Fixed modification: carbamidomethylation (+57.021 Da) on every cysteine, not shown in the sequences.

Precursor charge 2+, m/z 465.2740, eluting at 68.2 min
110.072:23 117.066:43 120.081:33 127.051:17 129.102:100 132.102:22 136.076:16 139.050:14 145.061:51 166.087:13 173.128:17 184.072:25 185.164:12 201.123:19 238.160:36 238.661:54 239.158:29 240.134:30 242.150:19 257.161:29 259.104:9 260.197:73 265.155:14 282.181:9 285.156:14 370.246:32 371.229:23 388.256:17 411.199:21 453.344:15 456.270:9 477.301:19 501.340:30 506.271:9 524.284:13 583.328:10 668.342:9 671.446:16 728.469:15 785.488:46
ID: GSGGGLLQKL, probability 99%
PTMs: none | Molecular formula: C40H72N12O13 | Theoretical neutral mass: 928.5342 Da | Explained intensity: 52% | Bonds covered: 7 of 9 | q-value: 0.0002 | From protein: Nicotinamide phosphoribosyltransferase (NAMPT, P43490) | Location: 381-390 | Residues whose order the peaks leave open: G1-S2, G5-L6
Annotation: 117.066 -> a2; 127.051 -> b2-H2O; 132.102 -> y1; 145.061 -> b2; 184.072 -> b3-H2O; 242.150 -> internal LQ; 257.161 -> internal QK; 259.104 -> b4; 260.197 -> y2; 285.156 -> internal GGGL; 370.246 -> y3-H2O; 371.229 -> y3-NH3; 388.256 -> y3; 411.199 -> b6-H2O; 456.270 -> prec-H2O^2+; 501.340 -> y4; 524.284 -> b7-H2O; 671.446 -> y6; 728.469 -> y7; 785.488 -> y8

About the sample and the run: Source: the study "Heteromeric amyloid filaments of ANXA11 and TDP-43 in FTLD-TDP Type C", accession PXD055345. The biological source of the sample is Homo sapiens. Conditions of this sample: material: prefrontal cortex, sarkosyl-insoluble filament extract; clinical group: FTLD-TDP type C; extract: sarkosyl-insoluble, chymotrypsin digest; fraction: 3. Proteins were digested with chymotrypsin. Mass spectrometer Q Exactive Plus, fragmentation HCD.